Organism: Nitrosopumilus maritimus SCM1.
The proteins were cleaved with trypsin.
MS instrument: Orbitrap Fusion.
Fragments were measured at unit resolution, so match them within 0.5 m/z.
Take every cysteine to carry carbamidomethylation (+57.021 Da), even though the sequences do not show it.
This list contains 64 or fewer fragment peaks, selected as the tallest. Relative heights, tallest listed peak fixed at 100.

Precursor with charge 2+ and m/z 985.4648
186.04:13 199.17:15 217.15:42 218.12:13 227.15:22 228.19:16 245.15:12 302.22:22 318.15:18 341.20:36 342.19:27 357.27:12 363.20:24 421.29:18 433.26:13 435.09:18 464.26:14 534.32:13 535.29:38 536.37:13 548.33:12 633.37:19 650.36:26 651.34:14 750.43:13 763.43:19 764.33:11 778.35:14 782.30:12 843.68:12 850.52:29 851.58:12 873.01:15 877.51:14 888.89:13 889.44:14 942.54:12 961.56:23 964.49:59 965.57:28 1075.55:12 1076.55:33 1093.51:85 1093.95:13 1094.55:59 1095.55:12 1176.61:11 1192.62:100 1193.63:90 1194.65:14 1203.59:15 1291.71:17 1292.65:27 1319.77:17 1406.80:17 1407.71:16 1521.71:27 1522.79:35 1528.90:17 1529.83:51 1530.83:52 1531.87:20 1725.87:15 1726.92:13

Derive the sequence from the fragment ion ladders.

The precursor at m/z 985.4648, charge 2+, has a neutral mass of 1968.915 Da.

From a start of water plus a proton (19.018), the y ions read from the C-terminal end:
y? 363.20: +344.18 = a gap of unknown composition
y? 464.26: +101.06 = T
y? 535.29: +71.03 = A
y? 650.36: +115.07 = D
y? 763.43: +113.07 = L/I
y? 850.52: +87.09 = S
y? 964.49: +113.97 = N
y? 1093.51: +129.02 = E
y? 1192.62: +99.11 = V
y? 1291.71: +99.09 = V
y? 1406.80: +115.09 = D
y? 1521.71: +114.91 = D
y? 1725.87: +204.16 = perhaps F + G, or G + M(+15.99) (order unknown)
Last y ion to MH+: 244.05 = perhaps D + E, or F + P, or L/I + M, or M(+15.99) + P (order unknown)

From the N-terminus, the b series, with one proton (1.007) as its origin:
b2 245.15: +244.14 = perhaps D + E, or F + P, or L/I + M, or M(+15.99) + P (order unknown)
b3 302.22: +57.07 = G
b? 778.35: +476.13 = a gap of unknown composition
b? 877.51: +99.16 = V

Joining the ladders at b 302.22 and y 1521.71: 147.00 = F

From these steps alone: (244.14 Da)GFDDVVENSLDAT(344.18 Da). Leu and Ile weigh the same, so both are written L.

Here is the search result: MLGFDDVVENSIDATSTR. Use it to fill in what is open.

Gap 244.14 -> ML (244.125)
Gap 344.18 -> STR (344.181)
Whole peptide: calculated 1968.910 Da, measured 1968.915.

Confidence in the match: near certain, 99%
Labelled peaks:
y3 363.20
y4 464.26
y5 535.29
y6 650.36
y7 763.43
y8 850.52
y9 964.49
y10 1093.51
y11 1192.62
y12 1291.71
y13 1406.80
y14 1521.71
y16 1725.87
b2 245.15
b3 302.22
b7 778.35
b8 877.51
y6-NH3 633.37
y10-H2O 1075.55
y10-NH3 1076.55
b2-H2O 227.15
a2 217.15
a4 421.29
a7 750.43
a12 1292.65
y5 M+1 536.37
y7 M+1 764.33
y8 M+1 851.58
y9 M+1 965.57
y11 M+1 1193.63
y13 M+1 1407.71
y16 M+1 1726.92